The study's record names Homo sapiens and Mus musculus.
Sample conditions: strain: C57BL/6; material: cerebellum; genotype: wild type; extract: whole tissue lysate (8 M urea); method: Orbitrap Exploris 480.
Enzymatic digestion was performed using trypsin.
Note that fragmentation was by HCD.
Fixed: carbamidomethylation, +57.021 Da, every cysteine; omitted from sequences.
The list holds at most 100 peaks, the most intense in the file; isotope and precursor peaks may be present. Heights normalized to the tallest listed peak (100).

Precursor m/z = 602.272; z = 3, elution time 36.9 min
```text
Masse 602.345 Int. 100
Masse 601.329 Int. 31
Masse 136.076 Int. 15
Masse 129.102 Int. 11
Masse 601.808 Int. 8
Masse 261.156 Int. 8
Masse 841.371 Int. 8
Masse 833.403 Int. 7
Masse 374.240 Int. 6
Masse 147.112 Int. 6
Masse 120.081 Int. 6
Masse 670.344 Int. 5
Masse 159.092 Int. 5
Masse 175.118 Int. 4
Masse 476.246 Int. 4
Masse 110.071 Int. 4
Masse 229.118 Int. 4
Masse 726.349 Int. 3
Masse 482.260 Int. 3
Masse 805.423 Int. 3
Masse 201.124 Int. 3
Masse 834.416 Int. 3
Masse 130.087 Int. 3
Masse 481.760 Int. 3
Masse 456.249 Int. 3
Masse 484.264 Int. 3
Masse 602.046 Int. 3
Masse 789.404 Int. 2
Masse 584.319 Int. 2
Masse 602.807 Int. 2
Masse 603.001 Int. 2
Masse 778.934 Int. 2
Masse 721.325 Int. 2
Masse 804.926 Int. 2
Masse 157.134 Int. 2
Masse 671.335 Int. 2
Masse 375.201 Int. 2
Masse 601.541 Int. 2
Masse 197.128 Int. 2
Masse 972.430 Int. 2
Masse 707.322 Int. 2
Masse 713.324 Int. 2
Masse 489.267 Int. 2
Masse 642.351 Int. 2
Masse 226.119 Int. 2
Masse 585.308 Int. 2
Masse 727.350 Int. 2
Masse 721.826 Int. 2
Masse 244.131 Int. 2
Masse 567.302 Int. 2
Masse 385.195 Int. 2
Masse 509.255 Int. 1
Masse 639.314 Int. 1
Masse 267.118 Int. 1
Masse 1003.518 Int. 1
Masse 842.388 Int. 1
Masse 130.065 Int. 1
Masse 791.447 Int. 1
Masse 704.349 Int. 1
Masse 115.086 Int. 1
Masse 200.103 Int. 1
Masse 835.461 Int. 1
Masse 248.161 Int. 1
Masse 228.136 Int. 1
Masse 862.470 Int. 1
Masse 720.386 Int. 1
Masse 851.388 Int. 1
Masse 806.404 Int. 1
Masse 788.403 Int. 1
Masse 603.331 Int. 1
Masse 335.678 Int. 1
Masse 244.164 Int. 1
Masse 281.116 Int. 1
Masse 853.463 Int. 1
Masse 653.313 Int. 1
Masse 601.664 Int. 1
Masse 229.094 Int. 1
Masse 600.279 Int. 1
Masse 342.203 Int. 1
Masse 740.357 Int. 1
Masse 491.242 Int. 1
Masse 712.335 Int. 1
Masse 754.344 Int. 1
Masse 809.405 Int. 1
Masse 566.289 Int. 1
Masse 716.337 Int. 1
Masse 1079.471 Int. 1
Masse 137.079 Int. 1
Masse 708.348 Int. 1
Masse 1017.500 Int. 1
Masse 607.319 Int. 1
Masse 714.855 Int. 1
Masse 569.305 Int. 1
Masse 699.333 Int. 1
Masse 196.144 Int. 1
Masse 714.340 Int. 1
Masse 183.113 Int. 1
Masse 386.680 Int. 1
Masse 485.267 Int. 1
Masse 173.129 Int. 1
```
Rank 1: NNRVWYMDSYTNNK
Confidence in the match: 99%
PTMs: none | Calculated mass: 1803.7999 Da | Matched intensity: 25% | Bonds covered: 12 of 13 | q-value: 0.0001 | Stretches of unproven order: none
Peak identities: 136.08 = imm Y | 129.10 = y1-H2O | 261.16 = y2 | 841.37 = y7 | 833.40 = b6 | 147.11 = y1 | 670.34 = b5 | 159.09 = imm W | 476.25 = y4 | 726.35 = y6 | 130.09 = y1-NH3 | 484.26 = b4 | 375.20 = y3 | 642.35 = a5 | 727.35 = y6 M+1 | 244.13 = y2-NH3 | 385.20 = b3 | 639.31 = y5 | 335.68 = b5 2+ | 653.31 = b5-NH3 | 229.09 = b2 | 1079.47 = b8 | 137.08 = imm Y M+1 | 485.27 = b4 M+1